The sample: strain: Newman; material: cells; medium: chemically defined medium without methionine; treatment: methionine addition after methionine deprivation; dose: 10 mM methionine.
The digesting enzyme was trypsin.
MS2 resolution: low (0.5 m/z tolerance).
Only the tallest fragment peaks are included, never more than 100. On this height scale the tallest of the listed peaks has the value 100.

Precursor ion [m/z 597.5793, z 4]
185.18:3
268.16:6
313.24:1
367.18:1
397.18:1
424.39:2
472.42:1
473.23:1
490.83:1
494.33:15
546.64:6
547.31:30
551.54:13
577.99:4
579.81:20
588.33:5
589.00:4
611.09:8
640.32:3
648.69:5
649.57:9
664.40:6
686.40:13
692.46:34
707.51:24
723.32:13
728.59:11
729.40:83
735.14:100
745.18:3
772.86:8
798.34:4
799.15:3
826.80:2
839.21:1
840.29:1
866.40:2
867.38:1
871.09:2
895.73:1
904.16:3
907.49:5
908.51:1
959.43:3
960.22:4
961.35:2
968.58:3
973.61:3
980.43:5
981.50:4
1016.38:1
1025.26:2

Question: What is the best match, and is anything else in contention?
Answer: ALQEDVK(+8)DGEK(+8)PVNLSK(+8)DEIK(+8) (99%)

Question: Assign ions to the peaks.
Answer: 185.18 (b2); 268.16 (y2); 494.33 (y4-H2O or y13^3+); 547.31 (b10^2+); 579.81 (y10^2+); 649.57 (y17^3+); 686.40 (y18-H2O^3+); 692.46 (y18^3+); 707.51 (b19^3+); 729.40 (y19-H2O^3+ or y19-NH3^3+); 735.14 (y19^3+ or y6); 772.86 (y20^3+); 798.34 (y14^2+); 866.40 (y15^2+); 907.49 (b8); 908.51 (b8 13C); 973.61 (y17^2+)

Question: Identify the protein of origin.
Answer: Lipoprotein (NWMN_0428, A0A0H3K722), residues 252 to 272.

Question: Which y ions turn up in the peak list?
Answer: y2, y10, y14, y15, y17, y18 and y20.